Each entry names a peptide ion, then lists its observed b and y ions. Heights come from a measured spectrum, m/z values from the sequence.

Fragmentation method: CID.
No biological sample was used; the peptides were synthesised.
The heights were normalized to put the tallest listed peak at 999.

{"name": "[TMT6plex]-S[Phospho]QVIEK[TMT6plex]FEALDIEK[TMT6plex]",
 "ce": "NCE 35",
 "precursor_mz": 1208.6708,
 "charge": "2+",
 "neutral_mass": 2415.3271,
 "ms2": [[376.276, 270, "y1+"], [397.169, 40, "b1+"], [505.318, 130, "y2+"], [523.800, 10, "y7++"], [525.227, 20, "b2+"], [597.334, 20, "y8++"], [618.402, 989, "y3+"], [624.296, 70, "b3+"], [685.878, 40, "b7++"], [733.429, 330, "y4+"], [737.380, 80, "b4+"], [750.399, 40, "b8++"], [775.963, 70, "y9++"], [785.918, 30, "b9++"], [840.485, 70, "y10++"], [842.460, 40, "b10++"], [846.513, 170, "y5+"], [866.422, 150, "b5+"], [897.027, 160, "y11++"], [899.973, 80, "b11++"], [917.551, 420, "y6+"], [946.561, 70, "y12++"], [956.515, 60, "b12++"], [1010.590, 410, "y13++"], [1021.037, 999, "b13++"], [1046.593, 210, "y7+"], [1193.661, 130, "y8+"], [1223.680, 10, "b6+"], [1370.749, 90, "b7+"], [1499.791, 90, "b8+"], [1550.919, 260, "y9+"], [1570.828, 30, "b9+"], [1679.962, 170, "y10+"], [1683.912, 80, "b10+"], [1793.046, 90, "y11+"], [1798.939, 180, "b11+"], [1892.115, 30, "y12+"], [1912.023, 40, "b12+"]]}

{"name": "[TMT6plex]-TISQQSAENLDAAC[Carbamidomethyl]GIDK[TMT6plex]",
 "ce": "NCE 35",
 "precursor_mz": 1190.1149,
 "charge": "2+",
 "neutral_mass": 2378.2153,
 "ms2": [[376.276, 330, "y1+"], [444.302, 110, "b2+"], [491.303, 100, "y2+"], [531.334, 30, "b3+"], [604.387, 20, "y3+"], [659.393, 120, "b4+"], [661.408, 80, "y4+"], [787.451, 160, "b5+"], [796.893, 40, "y13++"], [821.439, 160, "y5+"], [860.922, 20, "y14++"], [874.483, 190, "b6+"], [892.476, 170, "y6+"], [924.952, 10, "y15++"], [945.520, 220, "b7+"], [963.513, 999, "y7+"], [968.468, 30, "y16++"], [1074.563, 240, "b8+"], [1078.540, 350, "y8+"], [1301.690, 190, "b10+"], [1305.667, 230, "y10+"], [1416.717, 679, "b11+"], [1434.710, 110, "y11+"], [1487.754, 110, "b12+"], [1505.747, 70, "y12+"], [1558.791, 140, "b13+"], [1592.779, 190, "y13+"], [1718.822, 80, "b14+"], [1720.837, 50, "y14+"], [1775.843, 30, "b15+"], [1888.927, 60, "b16+"], [1935.928, 80, "y16+"]]}

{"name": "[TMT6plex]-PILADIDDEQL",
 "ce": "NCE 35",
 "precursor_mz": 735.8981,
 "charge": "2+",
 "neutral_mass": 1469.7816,
 "ms2": [[260.160, 85, "y2+"], [440.307, 383, "b2+"], [504.230, 21, "y4+"], [553.391, 340, "b3+"], [619.257, 361, "y5+"], [624.428, 617, "b4+"], [739.455, 170, "b5+"], [847.368, 128, "y7+"], [852.539, 999, "b6+"], [918.405, 85, "y8+"], [967.566, 531, "b7+"], [1031.489, 128, "y9+"], [1082.593, 383, "b8+"], [1211.636, 425, "b9+"], [1339.694, 21, "b10+"]]}

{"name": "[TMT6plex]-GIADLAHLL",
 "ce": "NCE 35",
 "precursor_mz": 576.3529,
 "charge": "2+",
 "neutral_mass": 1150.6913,
 "ms2": [[382.245, 50, "y3+"], [453.282, 30, "y4+"], [454.264, 999, "b7++"], [510.806, 569, "b8++"], [566.366, 50, "y5+"], [586.340, 130, "b4+"], [699.424, 40, "b5+"], [770.461, 380, "b6+"], [907.520, 30, "b7+"]]}

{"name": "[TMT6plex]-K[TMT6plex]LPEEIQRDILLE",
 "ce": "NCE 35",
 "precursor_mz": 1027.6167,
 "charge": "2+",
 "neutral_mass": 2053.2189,
 "ms2": [[584.871, 20, "b6++"], [587.428, 380, "b1+"], [648.900, 40, "b7++"], [700.512, 230, "b2+"], [726.951, 100, "b8++"], [758.441, 40, "y6+"], [784.464, 999, "b9++"], [797.565, 20, "b3+"], [841.006, 280, "b10++"], [886.499, 30, "y7+"], [897.548, 769, "b11++"], [926.608, 150, "b4+"], [954.090, 450, "b12++"], [999.583, 170, "y8+"], [1055.650, 150, "b5+"], [1128.626, 140, "y9+"], [1168.734, 50, "b6+"], [1257.668, 10, "y10+"], [1296.793, 50, "b7+"], [1354.721, 420, "y11+"], [1467.805, 190, "y12+"], [1567.921, 10, "b9+"]]}

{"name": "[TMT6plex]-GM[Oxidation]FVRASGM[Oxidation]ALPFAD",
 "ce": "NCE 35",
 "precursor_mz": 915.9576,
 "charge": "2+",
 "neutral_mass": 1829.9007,
 "ms2": [[449.203, 571, "y4+"], [635.318, 285, "b10++"], [691.860, 999, "b11++"], [813.920, 428, "b13++"], [849.439, 999, "b14++"], [1382.712, 571, "b11+"]]}

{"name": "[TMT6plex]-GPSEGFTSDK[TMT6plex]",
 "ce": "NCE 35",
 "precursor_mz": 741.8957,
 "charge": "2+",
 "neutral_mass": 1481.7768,
 "ms2": [[287.192, 90, "b1+"], [376.276, 919, "y1+"], [471.276, 40, "b3+"], [491.303, 70, "y2+"], [578.335, 70, "y3+"], [598.803, 90, "y9++"], [600.319, 380, "b4+"], [657.341, 50, "b5+"], [679.382, 140, "y4+"], [804.409, 90, "b6+"], [826.451, 50, "y5+"], [883.472, 360, "y6+"], [905.457, 60, "b7+"], [992.489, 40, "b8+"], [1012.515, 50, "y7+"], [1099.547, 10, "y8+"], [1107.516, 999, "b9+"], [1196.600, 170, "y9+"]]}

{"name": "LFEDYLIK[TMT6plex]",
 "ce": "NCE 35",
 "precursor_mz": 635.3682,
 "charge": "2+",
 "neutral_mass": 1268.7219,
 "ms2": [[261.160, 60, "b2+"], [376.276, 999, "y1+"], [390.202, 40, "b3+"], [489.360, 919, "y2+"], [505.229, 160, "b4+"], [578.826, 20, "y7++"], [602.444, 460, "y3+"], [668.293, 190, "b5+"], [765.507, 150, "y4+"], [781.377, 559, "b6+"], [880.534, 110, "y5+"], [894.461, 480, "b7+"], [1009.577, 90, "y6+"]]}

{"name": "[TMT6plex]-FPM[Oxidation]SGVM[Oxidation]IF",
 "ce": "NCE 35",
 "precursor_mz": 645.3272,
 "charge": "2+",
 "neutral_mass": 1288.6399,
 "ms2": [[279.170, 333, "y2+"], [377.239, 190, "b1+"], [426.206, 285, "y3+"], [474.291, 24, "b2+"], [525.274, 48, "y4+"], [582.296, 48, "y5+"], [621.327, 143, "b3+"], [669.328, 71, "y6+"], [708.359, 24, "b4+"], [765.380, 48, "b5+"], [864.449, 571, "b6+"], [913.416, 95, "y8+"], [1011.484, 999, "b7+"], [1124.568, 48, "b8+"]]}

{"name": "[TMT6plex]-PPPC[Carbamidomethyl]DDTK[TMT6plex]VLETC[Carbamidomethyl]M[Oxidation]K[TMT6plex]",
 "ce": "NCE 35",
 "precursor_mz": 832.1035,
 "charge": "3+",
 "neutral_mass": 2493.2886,
 "ms2": [[685.363, 400, "b8++"], [734.897, 400, "b9++"], [791.439, 599, "b10++"], [792.449, 999, "y9++"], [796.386, 799, "b5+"], [849.962, 400, "y10++"], [855.960, 400, "b11++"], [911.413, 799, "b6+"], [913.432, 200, "y5+"], [1084.544, 599, "y14++"]]}

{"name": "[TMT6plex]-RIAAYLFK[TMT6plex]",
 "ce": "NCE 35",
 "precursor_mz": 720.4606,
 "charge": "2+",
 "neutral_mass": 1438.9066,
 "ms2": [[376.276, 869, "y1+"], [386.271, 500, "b1+"], [400.249, 30, "y4++"], [402.750, 30, "b5++"], [459.292, 60, "b6++"], [471.287, 70, "y6++"], [499.355, 90, "b2+"], [523.344, 579, "y2+"], [527.829, 20, "y7++"], [532.826, 80, "b7++"], [570.393, 130, "b3+"], [636.428, 380, "y3+"], [641.430, 699, "b4+"], [799.492, 350, "y4+"], [804.493, 180, "b5+"], [870.529, 310, "y5+"], [917.577, 280, "b6+"], [941.566, 559, "y6+"], [1054.650, 999, "y7+"], [1064.645, 529, "b7+"]]}

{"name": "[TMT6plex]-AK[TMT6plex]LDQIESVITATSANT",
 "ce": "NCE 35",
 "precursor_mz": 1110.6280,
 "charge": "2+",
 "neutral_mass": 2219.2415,
 "ms2": [[493.225, 40, "y5+"], [564.262, 50, "y6+"], [658.465, 60, "b2+"], [665.310, 50, "y7+"], [672.400, 130, "b8++"], [721.935, 430, "b9++"], [771.549, 20, "b3+"], [778.394, 539, "y8+"], [829.000, 330, "b11++"], [864.519, 290, "b12++"], [877.463, 10, "y9+"], [886.576, 290, "b4+"], [915.043, 330, "b13++"], [958.559, 150, "b14++"], [960.528, 60, "y16++"], [964.495, 60, "y10+"], [994.077, 160, "b15++"], [1014.635, 140, "b5+"], [1051.099, 999, "b16++"], [1093.537, 110, "y11+"], [1127.719, 50, "b6+"], [1206.621, 20, "y12+"], [1256.761, 120, "b7+"], [1334.680, 10, "y13+"], [1343.793, 60, "b8+"], [1442.862, 250, "b9+"], [1555.946, 230, "b10+"], [1656.994, 40, "b11+"], [1728.031, 50, "b12+"], [1920.049, 10, "y16+"]]}

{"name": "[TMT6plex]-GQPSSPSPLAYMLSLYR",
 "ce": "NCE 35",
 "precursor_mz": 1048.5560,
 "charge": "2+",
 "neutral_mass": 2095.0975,
 "ms2": [[415.250, 592, "b2+"], [512.303, 74, "b3+"], [538.298, 74, "y4+"], [599.335, 185, "b4+"], [651.382, 74, "y5+"], [657.350, 111, "y11++"], [686.367, 333, "b5+"], [749.392, 37, "y13++"], [782.423, 185, "y6+"], [783.420, 74, "b6+"], [841.435, 37, "y15++"], [870.452, 370, "b7+"], [905.464, 37, "y16++"], [945.486, 296, "y7+"], [967.505, 37, "b8+"], [1016.523, 925, "y8+"], [1080.589, 148, "b9+"], [1129.607, 74, "y9+"], [1151.626, 222, "b10+"], [1226.660, 370, "y10+"], [1313.692, 111, "y11+"], [1314.689, 222, "b11+"], [1410.745, 851, "y12+"], [1445.730, 111, "b12+"], [1497.777, 222, "y13+"], [1558.814, 111, "b13+"], [1584.809, 111, "y14+"], [1645.846, 37, "b14+"], [1681.862, 999, "y15+"], [1921.993, 111, "b16+"]]}

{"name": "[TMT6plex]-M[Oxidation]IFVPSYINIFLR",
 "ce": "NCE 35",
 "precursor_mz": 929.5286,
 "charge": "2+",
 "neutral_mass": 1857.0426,
 "ms2": [[377.206, 110, "b1+"], [435.271, 30, "y3+"], [490.290, 110, "b2+"], [637.358, 200, "b3+"], [662.398, 10, "y5+"], [736.427, 450, "b4+"], [775.482, 30, "y6+"], [920.511, 80, "b6+"], [1025.578, 20, "y8+"], [1083.575, 10, "b7+"], [1122.631, 999, "y9+"], [1196.659, 30, "b8+"], [1221.699, 180, "y10+"], [1310.702, 20, "b9+"], [1368.767, 270, "y11+"], [1423.786, 40, "b10+"], [1481.851, 190, "y12+"], [1570.854, 10, "b11+"], [1683.938, 50, "b12+"]]}